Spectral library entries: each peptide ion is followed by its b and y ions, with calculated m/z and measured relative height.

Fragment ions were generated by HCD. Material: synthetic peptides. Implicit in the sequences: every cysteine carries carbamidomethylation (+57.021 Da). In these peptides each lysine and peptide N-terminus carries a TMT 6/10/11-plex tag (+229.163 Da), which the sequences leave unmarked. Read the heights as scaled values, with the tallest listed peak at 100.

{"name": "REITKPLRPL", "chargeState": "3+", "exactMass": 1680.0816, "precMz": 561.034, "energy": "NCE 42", "peakList": {"132.102": [31, "y1"], "193.639": [4, "b1++"], "229.155": [100, "y2"], "258.161": [12, "b2++"], "385.256": [12, "y3"], "386.271": [27, "b1"], "476.829": [4, "y6++"], "515.314": [15, "b2"], "527.353": [19, "y7++"], "543.855": [35, "b5++"], "583.895": [23, "y8++"], "592.382": [12, "b6++"], "595.393": [31, "y5"], "628.398": [19, "b3"], "648.416": [62, "y9++"], "648.924": [65, "b7++"], "726.974": [15, "b8++"], "729.446": [8, "b4"]}}

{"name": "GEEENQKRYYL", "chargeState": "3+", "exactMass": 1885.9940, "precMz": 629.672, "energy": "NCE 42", "peakList": {"132.102": [9, "y1"], "287.192": [25, "b1"], "295.165": [25, "y2"], "416.234": [77, "b2"], "545.277": [100, "b3"], "607.348": [30, "y7++"], "614.330": [17, "y4"], "637.343": [55, "b7++"], "671.869": [19, "y8++"], "674.319": [71, "b4"], "715.394": [4, "b8++"], "736.391": [14, "y9++"], "788.362": [39, "b5"], "800.912": [20, "y10++"], "916.421": [20, "b6"], "971.588": [3, "y5"]}}

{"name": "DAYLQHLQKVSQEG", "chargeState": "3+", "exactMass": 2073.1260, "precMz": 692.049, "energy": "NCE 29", "peakList": {"479.253": [6, "b6++"], "535.795": [2, "b7++"], "579.298": [2, "b3"], "599.825": [2, "b8++"], "627.854": [2, "y9++"], "692.382": [100, "b4"], "820.440": [5, "b5"], "876.499": [1, "y6"], "1004.557": [3, "y7"], "1117.641": [1, "y8"]}}

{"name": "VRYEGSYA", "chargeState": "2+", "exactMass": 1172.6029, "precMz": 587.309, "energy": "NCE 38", "peakList": {"253.118": [100, "y2"], "329.239": [21, "b1"], "389.226": [90, "b4++"], "417.737": [35, "b5++"], "461.253": [99, "b6++"], "485.340": [19, "b2"], "542.785": [61, "b7++"], "834.467": [22, "b5"], "845.379": [17, "y7"], "921.499": [49, "b6"]}}